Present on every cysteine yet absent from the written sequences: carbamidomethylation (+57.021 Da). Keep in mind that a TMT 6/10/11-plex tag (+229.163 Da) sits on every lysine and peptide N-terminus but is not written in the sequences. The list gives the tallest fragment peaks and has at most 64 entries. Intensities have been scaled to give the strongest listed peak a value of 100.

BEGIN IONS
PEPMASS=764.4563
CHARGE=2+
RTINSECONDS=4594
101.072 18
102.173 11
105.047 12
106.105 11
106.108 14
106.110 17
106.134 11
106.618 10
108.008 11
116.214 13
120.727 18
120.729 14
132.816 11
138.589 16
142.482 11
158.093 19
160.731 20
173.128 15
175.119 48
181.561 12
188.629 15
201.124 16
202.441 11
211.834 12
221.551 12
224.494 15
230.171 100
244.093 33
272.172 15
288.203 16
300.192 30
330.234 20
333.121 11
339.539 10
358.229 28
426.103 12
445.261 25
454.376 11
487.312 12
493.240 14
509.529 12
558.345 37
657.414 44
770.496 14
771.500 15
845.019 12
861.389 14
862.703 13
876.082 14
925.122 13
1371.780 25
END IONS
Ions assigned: 175.119 y1; 288.203 y2; 358.229 b1; 445.261 b2; 558.345 b3; 657.414 b4; 770.496 b5; 158.093 y1-NH3; 330.234 a1; 300.192 SLV internal; 101.072 imm(Q); 230.171 whole tag
Likeliest peptide: QSLVILNENIR [99%]
Modified residues: only the fixed ones
Molecular formula: C64[13C]4H119N18[15N]O20
Calculated mass: 1526.8983 Da
Mass error: -0.2 ppm
Source protein: Pinin, isoform B (Pnn, A8JQW3)
Protein positions: 22-32
Species: Drosophila melanogaster
Measured neutral mass: 1526.898 Da

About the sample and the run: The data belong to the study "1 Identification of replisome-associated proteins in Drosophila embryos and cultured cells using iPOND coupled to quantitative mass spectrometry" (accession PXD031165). Organism(s): Drosophila melanogaster. Recorded for this sample: material: whole embryos; time: 3-5 h after egg laying (post-MZT); extract: iPOND streptavidin pull-down of EdU-labelled nascent chromatin; multiplexed conditions: EdU pulse and thymidine chase replicates. The proteins underwent trypsin digestion. Fragmentation mode: HCD.